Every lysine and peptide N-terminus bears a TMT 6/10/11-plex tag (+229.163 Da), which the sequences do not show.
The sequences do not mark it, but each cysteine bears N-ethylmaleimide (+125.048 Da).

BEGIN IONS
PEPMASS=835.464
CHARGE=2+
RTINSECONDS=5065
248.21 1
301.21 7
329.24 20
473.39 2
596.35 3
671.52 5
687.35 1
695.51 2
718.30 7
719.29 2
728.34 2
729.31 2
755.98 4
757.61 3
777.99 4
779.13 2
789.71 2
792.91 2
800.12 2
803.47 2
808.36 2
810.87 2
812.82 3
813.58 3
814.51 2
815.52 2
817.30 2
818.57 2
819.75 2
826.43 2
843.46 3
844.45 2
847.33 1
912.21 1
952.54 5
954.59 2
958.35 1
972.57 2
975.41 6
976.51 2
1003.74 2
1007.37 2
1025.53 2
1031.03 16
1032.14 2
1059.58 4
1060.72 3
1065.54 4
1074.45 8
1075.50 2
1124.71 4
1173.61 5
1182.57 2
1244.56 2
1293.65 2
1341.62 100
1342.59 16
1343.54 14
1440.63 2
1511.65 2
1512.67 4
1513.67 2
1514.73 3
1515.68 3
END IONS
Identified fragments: a1 = 301.21; b1 = 329.24; b4 = 596.35; y11²⁺ = 671.52; b5 = 695.51; y5 = 718.30; y5 13C = 719.29; precursor-H2O²⁺ = 826.43; b7 = 952.54; y7 = 975.41; y7 13C = 976.51; b8 = 1065.54; y8 = 1074.45; y8 13C = 1075.50; y9 = 1173.61; b9 = 1293.65; y11 = 1341.62; y11 13C = 1342.59
Match: VPAVVQELCTTR (confident, 99%)
Modified residues: only the fixed ones
Molecular formula: C70[13C]4H125N18[15N]O22S
Theoretical neutral mass: 1668.9072 Da
Intensity explained: 61%
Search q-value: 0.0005
Protein match: Atypical kinase COQ8B, mitochondrial (Coq8b, Q566J8)
Residues: 310-321
Precursor neutral mass: 1668.913 Da
Stretches of unproven order: P2-A3, Q6-E7, T10-R12

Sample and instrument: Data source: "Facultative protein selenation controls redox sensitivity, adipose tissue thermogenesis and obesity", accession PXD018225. Organism: Mus musculus. Proteolysis was carried out with trypsin. MS2 spectra: CID, acquired on LTQ Orbitrap Velos. Fragment tolerance: 0.5 m/z.